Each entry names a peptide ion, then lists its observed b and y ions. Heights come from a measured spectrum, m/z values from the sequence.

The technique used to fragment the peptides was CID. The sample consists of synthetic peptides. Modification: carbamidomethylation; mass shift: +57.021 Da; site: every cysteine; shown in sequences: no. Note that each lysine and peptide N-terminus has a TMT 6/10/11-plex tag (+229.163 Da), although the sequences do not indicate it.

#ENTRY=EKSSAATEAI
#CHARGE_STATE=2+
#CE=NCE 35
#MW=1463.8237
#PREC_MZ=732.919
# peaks
359.213  100 "b1" / 481.290  700 "b5^2" / 516.808  1600 "b6^2" / 553.816  100 "y9^2" / 567.332  2400 "b7^2" / 631.853  10000 "b8^2" / 667.372  5698 "b9^2" / 716.471  100 "b2" / 890.535  100 "b4" / 961.572  300 "b5" /
1032.609  400 "b6" / 1106.625  200 "y9" / 1133.657  200 "b7"

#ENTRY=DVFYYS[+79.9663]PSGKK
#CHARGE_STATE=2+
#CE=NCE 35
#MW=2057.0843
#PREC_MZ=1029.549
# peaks
345.197  1000 "b1" / 376.276  1899 "y1" / 444.266  1000 "b2" / 487.824  400 "y5^2" / 571.323  200 "y6^2" / 591.334  1300 "b3" / 652.854  200 "y7^2" / 733.534  1100 "y2" / 734.386  300 "y8^2" / 754.397  2600 "b4" /
790.555  1700 "y3" / 841.915  6899 "b10^2" / 857.455  2600 "y10^2" / 877.587  500 "y4" / 917.461  1801 "b5" / 974.640  10000 "y5" / 1141.638  400 "y6" / 1268.544  100 "b8" / 1304.702  500 "y7" / 1467.765  500 "y8" /
1614.833  300 "y9" / 1682.823  400 "b10" / 1713.902  300 "y10"

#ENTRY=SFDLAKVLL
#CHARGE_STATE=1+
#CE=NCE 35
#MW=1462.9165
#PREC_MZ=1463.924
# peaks
579.298  1200 "b3" / 692.382  500 "b4" / 701.512  700 "y4" / 763.419  700 "b5" / 772.549  500 "y5" / 885.633  2000 "y6" / 1000.660  300 "y7" / 1120.677  9102 "b6" / 1147.729  400 "y8" / 1219.745  10000 "b7" /
1332.829  8501 "b8"

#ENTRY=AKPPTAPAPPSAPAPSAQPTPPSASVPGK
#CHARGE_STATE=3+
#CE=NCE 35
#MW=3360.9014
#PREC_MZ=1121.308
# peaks
376.276  400 "y1" / 433.297  100 "y2" / 477.313  400 "b5^2" / 512.831  700 "b6^2" / 530.350  4299 "y3" / 534.816  1600 "y9^2" / 561.358  100 "b7^2" / 596.876  1600 "b8^2" / 629.418  300 "y4" / 633.866  800 "y11^2" /
645.403  600 "b9^2" / 658.465  2000 "b2" / 693.929  200 "b10^2" / 697.896  300 "y12^2" / 716.450  1000 "y5" / 733.414  100 "y13^2" / 737.445  1300 "b11^2" / 772.964  3501 "b12^2" / 776.930  300 "y14^2" / 787.488  400 "y6" /
821.490  200 "b13^2" / 825.457  4500 "y15^2" / 857.009  3401 "b14^2" / 874.520  500 "y7" / 905.535  500 "b15^2" / 909.502  4299 "y17^2" / 945.020  1300 "y18^2" / 949.051  700 "b16^2" / 953.618  600 "b5" / 971.572  700 "y8" /
984.570  1500 "b17^2" / 988.536  200 "y19^2" / 1024.656  3201 "b6" / 1048.599  8301 "b18^2" / 1068.625  5698 "y9" / 1085.589  10000 "y21^2" / 1097.125  200 "b19^2" / 1147.649  1400 "b20^2" / 1169.673  1801 "y10" / 1192.745  8599 "b8" /
1196.175  200 "b21^2" / 1244.702  100 "b22^2" / 1266.725  8701 "y11" / 1288.218  500 "b23^2" / 1289.798  300 "b9" / 1323.736  600 "b24^2" / 1352.729  1100 "y27^2" / 1367.252  300 "b25^2" / 1394.784  600 "y12" / 1416.787  2100 "b26^2" /
1465.821  400 "y13" / 1473.883  800 "b11" / 1544.920  4099 "b12" / 1552.853  200 "y14" / 1641.973  100 "b13" / 1649.906  1700 "y15" / 1713.010  2300 "b14" / 1720.943  100 "y16" / 1817.996  1400 "y17" / 1889.033  100 "y18" /
1968.132  300 "b17"

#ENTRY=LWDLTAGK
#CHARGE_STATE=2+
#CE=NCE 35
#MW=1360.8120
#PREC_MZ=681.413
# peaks
343.254  2300 "b1" / 376.276  700 "y1" / 433.297  1700 "y2" / 504.334  1899 "y3" / 529.334  1300 "b2" / 605.382  2600 "y4" / 644.361  10000 "b3" / 718.466  8701 "y5" / 757.445  1899 "b4" / 833.493  2400 "y6" /
858.492  1300 "b5" / 929.529  1100 "b6" / 986.551  500 "b7" / 1019.572  3899 "y7"